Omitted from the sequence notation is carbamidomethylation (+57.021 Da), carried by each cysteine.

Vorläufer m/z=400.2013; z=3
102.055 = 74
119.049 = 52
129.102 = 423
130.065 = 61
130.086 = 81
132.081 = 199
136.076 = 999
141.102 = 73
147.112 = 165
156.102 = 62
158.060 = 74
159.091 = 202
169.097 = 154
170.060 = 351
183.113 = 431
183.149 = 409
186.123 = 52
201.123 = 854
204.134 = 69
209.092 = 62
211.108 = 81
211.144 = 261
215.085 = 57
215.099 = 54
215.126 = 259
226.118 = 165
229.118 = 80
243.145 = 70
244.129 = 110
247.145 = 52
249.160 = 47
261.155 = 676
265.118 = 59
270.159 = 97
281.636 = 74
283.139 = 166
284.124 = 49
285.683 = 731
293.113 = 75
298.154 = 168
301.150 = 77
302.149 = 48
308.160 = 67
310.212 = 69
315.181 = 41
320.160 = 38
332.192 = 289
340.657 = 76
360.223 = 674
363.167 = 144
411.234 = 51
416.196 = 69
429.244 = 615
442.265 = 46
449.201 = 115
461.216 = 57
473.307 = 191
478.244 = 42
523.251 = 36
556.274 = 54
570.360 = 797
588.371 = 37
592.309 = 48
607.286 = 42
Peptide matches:
- WKYEYPANK | 0.99
Modifications: none
Chemical formula: C58H79N13O15
Intensity explained: 38%
Bond coverage: 7 of 8
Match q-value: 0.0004
Precursor neutral mass: 1197.582 Da
Peak assignments: [(147.11, "y1 +K"), (261.16, "y2 +N"), (332.19, "y3 +A"), (429.24, "y4 +P"), (215.13, "y4^2"), (592.31, "y5 +Y"), (315.18, "b2 +WK"), (478.24, "b3 +Y"), (607.29, "b4 +E"), (129.10, "y1-18"), (130.09, "y1-17"), (243.15, "y2-18"), (244.13, "y2-17"), (411.23, "y4-18"), (298.15, "b2-17"), (461.22, "b3-17"), (283.14, "int. PAN"), (102.06, "imm E"), (136.08, "imm Y"), (159.09, "imm W")]

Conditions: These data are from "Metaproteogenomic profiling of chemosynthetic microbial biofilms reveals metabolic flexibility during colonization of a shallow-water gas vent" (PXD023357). Recorded for this sample: organism: microbial mat metagenome (Epsilon- and Gammaproteobacteria); material: filamentous microbial biofilm; setting: shallow-water marine gas vent, about 3 m depth; extract: total protein, Laemmli buffer and urea, in-gel trypsin digest; method: label-free nanoLC-MS/MS, C18, Q Exactive HF, data-dependent acquisition. Proteins were proteolysed with trypsin.